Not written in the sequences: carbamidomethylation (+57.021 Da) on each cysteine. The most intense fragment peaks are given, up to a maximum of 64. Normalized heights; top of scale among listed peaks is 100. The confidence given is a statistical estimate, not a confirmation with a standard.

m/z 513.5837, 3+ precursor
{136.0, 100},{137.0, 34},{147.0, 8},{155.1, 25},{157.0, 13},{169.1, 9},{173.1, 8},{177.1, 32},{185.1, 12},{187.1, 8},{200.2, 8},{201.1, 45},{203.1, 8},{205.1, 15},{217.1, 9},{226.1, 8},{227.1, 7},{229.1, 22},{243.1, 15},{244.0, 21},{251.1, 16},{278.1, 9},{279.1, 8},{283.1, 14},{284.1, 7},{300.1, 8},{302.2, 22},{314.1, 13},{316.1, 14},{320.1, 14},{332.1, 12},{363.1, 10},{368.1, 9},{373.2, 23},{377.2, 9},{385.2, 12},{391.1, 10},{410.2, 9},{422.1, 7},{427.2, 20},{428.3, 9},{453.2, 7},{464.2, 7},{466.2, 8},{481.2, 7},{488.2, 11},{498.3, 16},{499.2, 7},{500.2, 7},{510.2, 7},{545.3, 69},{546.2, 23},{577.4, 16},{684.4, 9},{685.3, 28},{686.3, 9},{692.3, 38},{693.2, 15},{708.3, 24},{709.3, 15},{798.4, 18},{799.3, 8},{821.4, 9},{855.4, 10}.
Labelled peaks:
imm Y: 136.0
y1: 155.1
a2: 157.0
b2: 185.1
y3^2+: 187.1
y2: 302.2
y3: 373.2
b4-17: 410.2
b4: 427.2
b5-17: 481.2
y4: 488.2
b5: 498.3
b5 13C: 499.2
y5: 545.3
y5 13C: 546.2
b7: 684.4
y6: 692.3
y6 13C: 693.2
y7: 855.4
Sequence: LANQAADYFGDAFK(+8.01)
Confidence in the match: high
Other candidates: none close
Mods: a heavy SILAC label on K14 | Precursor error: +0.0 ppm | Share of listed intensity explained: 43% | Protein: Programmed cell death 6-interacting protein (PDCD6IP, Q8WUM4) | Taxon: Homo sapiens | Residues the ladder does not order: L1-A2, N3-Q4, A6-D7

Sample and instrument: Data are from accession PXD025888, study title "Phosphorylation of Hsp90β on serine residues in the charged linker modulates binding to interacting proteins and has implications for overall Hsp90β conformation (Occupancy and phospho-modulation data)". Organism of origin: Homo sapiens. Measured on Orbitrap Fusion. Expect fragment mass errors of up to 0.5 m/z.